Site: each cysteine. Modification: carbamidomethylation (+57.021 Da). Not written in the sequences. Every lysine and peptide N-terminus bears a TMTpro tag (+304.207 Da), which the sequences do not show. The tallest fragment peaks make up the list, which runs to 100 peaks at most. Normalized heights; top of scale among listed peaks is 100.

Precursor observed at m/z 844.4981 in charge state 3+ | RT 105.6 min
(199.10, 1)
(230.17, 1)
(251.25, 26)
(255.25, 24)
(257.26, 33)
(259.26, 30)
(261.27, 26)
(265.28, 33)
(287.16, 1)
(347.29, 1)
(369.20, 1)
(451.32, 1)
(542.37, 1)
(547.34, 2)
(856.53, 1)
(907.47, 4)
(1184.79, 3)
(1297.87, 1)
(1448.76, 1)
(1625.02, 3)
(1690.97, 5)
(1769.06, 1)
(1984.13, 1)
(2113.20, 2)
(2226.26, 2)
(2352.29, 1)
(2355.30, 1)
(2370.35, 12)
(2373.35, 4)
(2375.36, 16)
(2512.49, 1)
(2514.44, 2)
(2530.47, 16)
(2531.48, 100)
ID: LESEGSPETLTSLKK
Reliability: probable, 90%
Monoisotopic mass: 2530.4676 Da | Order not fixed by the main ion series: L1-E2, S3-E4, P7-T9, S12-K14
Assignments:
* 451.32 = y1
* 542.37 = y4++
* 547.34 = b2
* 856.53 = y10++
* 907.47 = b6
* 1184.79 = y5
* 1297.87 = y6
* 1625.02 = y9
* 1769.06 = y11
* 2531.48 = p

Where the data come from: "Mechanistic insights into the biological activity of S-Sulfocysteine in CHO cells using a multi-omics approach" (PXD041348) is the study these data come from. The sample analysed here came from Cricetulus griseus. Sample details: run type: fraction series; strain: CHO-K1 GS; material: cells; extract: tryptic peptides, high pH reversed-phase fraction; fraction: fraction 3. Enzyme used for proteolysis: trypsin. Which instrument? timsTOF Pro.